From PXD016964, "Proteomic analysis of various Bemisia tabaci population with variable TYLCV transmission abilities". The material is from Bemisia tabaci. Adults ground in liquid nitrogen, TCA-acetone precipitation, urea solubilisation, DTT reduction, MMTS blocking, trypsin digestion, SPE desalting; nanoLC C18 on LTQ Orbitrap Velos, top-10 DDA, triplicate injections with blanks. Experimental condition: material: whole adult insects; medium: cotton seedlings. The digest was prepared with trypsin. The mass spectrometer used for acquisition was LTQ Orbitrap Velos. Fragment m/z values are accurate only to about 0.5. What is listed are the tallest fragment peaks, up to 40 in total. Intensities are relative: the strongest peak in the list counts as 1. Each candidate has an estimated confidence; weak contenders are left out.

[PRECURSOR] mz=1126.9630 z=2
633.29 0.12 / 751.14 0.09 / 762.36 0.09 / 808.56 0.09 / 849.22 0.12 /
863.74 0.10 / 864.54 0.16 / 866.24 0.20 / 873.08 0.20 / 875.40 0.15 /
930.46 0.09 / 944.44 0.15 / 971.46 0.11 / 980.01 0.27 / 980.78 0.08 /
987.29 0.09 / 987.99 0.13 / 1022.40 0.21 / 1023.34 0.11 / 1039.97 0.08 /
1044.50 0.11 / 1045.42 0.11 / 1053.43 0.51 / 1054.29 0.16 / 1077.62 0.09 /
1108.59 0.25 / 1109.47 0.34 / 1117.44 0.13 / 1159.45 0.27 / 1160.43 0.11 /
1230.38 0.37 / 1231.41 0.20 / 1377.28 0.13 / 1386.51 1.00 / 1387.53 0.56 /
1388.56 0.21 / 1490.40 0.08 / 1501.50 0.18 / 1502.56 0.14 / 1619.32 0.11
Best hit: C(triox)ENDENNGVAHFLEHMAFK (prob. 85%)
Modifications: trioxidation on C1; Elemental formula: C94H137N27O34S2; Monoisotopic mass: 2251.9263 Da; Error: -6.6 ppm; Bonds covered: 7 of 18; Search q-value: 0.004; Source protein: Mitochondrial-processing peptidase subunit beta (BEMITA_LOCUS2702, A0A9P0C9D3); Residues: 79-97; Organism: Bemisia tabaci; Stretches of unproven order: C1-N7, G8-V9, H15-K19
Matched peaks:
- y5+, 633.29
- y6+, 762.36
- y7+, 875.40
- y8+, 1022.40
- y9+, 1159.45
- y10+, 1230.38
- y12+, 1386.51
- b7-H2O+, 849.22
- y9+ iso1, 1160.43
- y12+ iso1, 1387.53